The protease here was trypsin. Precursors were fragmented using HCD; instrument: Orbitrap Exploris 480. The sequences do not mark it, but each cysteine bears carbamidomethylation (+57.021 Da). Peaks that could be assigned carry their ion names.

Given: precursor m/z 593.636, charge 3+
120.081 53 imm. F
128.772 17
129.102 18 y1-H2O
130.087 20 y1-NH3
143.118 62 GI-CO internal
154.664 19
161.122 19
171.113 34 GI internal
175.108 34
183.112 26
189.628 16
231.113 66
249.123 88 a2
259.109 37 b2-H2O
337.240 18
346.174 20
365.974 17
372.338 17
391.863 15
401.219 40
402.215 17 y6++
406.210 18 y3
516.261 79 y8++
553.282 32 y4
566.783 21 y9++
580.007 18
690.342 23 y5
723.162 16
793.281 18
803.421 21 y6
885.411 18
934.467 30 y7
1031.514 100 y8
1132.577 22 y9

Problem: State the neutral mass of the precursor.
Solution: With 1.00728 as the proton mass, (m/z − 1.00728) × 3 = 1777.886 Da.

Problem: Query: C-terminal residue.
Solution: K, that is, lysine.

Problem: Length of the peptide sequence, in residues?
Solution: Number of residues: 15.

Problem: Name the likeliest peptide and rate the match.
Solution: EFGIVTTPMLHFCVK, probability 99%

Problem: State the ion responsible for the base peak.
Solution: m/z: 1031.514 | Ion: y8 | Description: the last 8 residues (PMLHFCVK), charge 1+

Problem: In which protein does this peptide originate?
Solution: Phosphoacetylglucosamine mutase (LOC113495499, A0A7E5VP73), residues 158 to 172.